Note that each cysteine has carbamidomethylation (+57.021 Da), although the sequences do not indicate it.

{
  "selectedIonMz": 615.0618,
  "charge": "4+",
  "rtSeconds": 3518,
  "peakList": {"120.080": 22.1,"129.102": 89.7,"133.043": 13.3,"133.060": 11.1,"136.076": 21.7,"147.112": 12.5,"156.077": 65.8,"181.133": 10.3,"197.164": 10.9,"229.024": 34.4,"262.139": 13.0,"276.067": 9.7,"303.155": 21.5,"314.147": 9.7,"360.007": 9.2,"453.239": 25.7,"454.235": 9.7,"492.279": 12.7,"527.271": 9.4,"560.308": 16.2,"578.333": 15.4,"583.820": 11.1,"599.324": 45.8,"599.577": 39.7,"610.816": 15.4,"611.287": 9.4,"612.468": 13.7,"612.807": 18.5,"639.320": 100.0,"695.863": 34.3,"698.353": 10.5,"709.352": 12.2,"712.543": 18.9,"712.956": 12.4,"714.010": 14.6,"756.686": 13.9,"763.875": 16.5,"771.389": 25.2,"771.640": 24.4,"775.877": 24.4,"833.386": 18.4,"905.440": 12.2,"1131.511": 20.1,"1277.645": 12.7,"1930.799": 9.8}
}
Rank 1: KAPPPSLTDCIGTVDSRAESIDK (highly likely, 90%)
PTMs: only the fixed ones | Chemical formula: C103H173N29O38S | Calculated mass: 2456.2217 Da | Mass error: -1.5 ppm | Matched intensity: 40% | Bonds covered: 9 of 22 | Protein's organism: Homo sapiens | Order not fixed by the main ion series: K1-S6, L7-T8, T13-D15, S16-I21
Peak annotations: 129.102 = y(1)-H2O, 133.043 = immonium C(cam), 147.112 = y(1), 262.139 = y(2), 453.239 = y(8)++, 492.279 = int. PPPSL, 578.333 = b(6), 610.816 = y(11)++, 639.320 = y(12)++, 695.863 = y(13)++, 775.877 = y(14)++, 833.386 = y(15)++, 1277.645 = y(12)

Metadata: Biological source: Homo sapiens. Recorded for this sample: material: frontal cortex; clinical group: Alzheimer's disease. Digestion: Lys-N. Spectra from Orbitrap Eclipse, fragmentation method HCD.